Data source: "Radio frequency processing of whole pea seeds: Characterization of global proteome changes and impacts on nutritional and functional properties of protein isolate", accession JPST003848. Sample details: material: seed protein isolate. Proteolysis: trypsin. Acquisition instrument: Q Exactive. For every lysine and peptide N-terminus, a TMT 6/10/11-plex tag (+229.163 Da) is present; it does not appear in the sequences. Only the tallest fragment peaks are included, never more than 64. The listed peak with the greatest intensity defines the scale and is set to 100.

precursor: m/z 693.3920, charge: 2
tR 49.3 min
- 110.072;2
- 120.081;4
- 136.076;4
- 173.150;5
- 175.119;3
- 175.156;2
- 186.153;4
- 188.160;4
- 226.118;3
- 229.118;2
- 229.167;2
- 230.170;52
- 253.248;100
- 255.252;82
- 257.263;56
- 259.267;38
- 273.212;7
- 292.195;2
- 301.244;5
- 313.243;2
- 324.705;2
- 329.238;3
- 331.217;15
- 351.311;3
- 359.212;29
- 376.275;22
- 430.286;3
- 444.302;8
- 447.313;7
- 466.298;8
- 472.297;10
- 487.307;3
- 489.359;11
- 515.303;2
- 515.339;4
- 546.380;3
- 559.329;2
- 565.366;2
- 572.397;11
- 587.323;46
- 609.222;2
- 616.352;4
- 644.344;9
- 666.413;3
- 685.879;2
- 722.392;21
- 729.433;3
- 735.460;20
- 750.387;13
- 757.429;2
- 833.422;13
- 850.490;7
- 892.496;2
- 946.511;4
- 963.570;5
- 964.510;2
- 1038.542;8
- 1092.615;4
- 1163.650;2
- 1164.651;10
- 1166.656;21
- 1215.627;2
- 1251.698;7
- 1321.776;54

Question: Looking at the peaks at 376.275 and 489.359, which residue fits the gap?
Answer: That is a gap of 113.084, so it matches leucine or isoleucine (L/I) (residue mass 113.084).

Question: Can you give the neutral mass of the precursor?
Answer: Take the m/z, subtract 1.00728, multiply what remains by 2, and you get 1384.769 Da.

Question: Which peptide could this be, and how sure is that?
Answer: EIDYM(+15.99)LK - 98%

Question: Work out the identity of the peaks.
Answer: 136.08 (imm(Y)), 230.17 (cleaved tag), 331.22 (a1), 359.21 (b1), 376.28 (y1), 444.30 (a2), 472.30 (b2), 489.36 (y2), 559.33 (a3), 572.40 (y3-CH4SO), 587.32 (b3), 722.39 (a4), 735.46 (y4-CH4SO), 750.39 (b4), 833.42 (b5-CH4SO), 850.49 (y5-CH4SO), 946.51 (b6-CH4SO), 963.57 (y6-CH4SO)

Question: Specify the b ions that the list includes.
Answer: b1, b2, b3 and b4.

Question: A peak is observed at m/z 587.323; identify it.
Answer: m/z: 587.323 | Ion: b3 | Description: the first 3 residues (EID), charge 1+